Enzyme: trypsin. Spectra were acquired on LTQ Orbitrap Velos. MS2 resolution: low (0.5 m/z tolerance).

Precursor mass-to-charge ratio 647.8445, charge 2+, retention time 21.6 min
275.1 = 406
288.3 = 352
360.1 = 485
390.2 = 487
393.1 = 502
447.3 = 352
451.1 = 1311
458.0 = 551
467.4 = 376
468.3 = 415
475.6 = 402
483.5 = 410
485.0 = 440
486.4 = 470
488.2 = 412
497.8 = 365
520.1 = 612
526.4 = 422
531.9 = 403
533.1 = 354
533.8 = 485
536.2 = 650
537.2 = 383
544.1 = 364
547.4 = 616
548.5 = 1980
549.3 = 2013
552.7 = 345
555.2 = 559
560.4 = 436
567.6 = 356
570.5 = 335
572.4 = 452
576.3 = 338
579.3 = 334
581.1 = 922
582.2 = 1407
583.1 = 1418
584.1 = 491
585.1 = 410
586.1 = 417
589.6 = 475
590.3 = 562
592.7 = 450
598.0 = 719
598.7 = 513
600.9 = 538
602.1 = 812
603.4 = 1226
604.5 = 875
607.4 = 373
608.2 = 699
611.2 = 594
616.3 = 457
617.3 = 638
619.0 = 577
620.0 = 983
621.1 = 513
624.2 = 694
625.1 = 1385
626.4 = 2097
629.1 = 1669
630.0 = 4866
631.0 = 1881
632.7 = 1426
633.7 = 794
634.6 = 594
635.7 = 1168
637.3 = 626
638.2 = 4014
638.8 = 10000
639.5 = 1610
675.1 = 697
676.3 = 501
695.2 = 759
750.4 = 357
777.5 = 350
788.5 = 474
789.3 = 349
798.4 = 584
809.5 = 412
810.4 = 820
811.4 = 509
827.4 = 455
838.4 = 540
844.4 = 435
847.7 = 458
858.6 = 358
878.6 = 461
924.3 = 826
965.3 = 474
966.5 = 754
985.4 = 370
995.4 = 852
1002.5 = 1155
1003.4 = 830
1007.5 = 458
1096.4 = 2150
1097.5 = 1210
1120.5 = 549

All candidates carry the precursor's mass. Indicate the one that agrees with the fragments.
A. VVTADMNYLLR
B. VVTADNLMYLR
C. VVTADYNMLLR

Answer: B, VVTADNLMYLR. Matched fragment ions of the b and y series: 12 for A, 15 for B and 12 for C.

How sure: 0.99
Identified fragments:
451.1 → y3
582.2 → y4 or b6-H2O
583.1 → b6-NH3
584.1 → b6-NH3 iso1
638.8 → prec-H2O²⁺
827.4 → b8-NH3
844.4 → b8
924.3 → y7
995.4 → y8
1096.4 → y9
1097.5 → y9 iso1
1120.5 → b10